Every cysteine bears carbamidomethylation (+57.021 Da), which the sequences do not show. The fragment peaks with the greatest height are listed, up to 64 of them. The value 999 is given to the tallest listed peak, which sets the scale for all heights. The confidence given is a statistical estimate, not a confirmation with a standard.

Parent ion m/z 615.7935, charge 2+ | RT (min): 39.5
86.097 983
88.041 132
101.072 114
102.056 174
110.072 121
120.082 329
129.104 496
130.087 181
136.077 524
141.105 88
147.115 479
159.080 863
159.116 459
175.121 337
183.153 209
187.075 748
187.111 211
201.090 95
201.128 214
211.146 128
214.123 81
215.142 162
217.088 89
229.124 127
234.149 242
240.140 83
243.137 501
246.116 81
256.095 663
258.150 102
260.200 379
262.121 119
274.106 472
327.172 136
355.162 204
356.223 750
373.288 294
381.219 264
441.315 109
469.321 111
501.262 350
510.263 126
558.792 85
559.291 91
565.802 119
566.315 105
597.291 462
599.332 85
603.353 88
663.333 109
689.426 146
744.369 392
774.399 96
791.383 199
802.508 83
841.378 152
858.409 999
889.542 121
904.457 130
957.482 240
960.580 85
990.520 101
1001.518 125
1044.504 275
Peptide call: DASVNFSEFSK
Match confidence: 99%
Other contenders: none close
Modified residues: none | Chemical formula: C54H79N13O20 | Intensity explained: 49% | Source protein: High mobility group protein B1 (HMGB1, P09429) | Location: 33-43 | Species: Homo sapiens | Termini: one end was not made by the enzyme | Residues the ladder does not order: D1-A2
Peaks accounted for: 88.041 a1+, 102.056 immonium E, 120.082 immonium F, 129.104 y1-H2O+, 130.087 y1-NH3+, 147.115 y1+, 159.080 a2+, 187.075 b2+, 234.149 y2+, 240.140 internal ASV-H2O, 246.116 a3+, 256.095 b3-H2O+, 258.150 internal ASV, 274.106 b3+, 355.162 b4-H2O+, 381.219 y3+, 510.263 y4+, 597.291 y5+, 744.369 y6+, 841.378 y7-NH3+, 858.409 y7+, 957.482 y8+, 1044.504 y9+

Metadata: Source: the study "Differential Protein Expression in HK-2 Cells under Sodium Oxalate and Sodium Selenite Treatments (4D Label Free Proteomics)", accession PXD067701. Sample organism: Homo sapiens. Conditions of this sample: strain: HK-2; material: cells. Protease for the digest: trypsin. The instrument was Q Exactive, and the fragmentation method was HCD.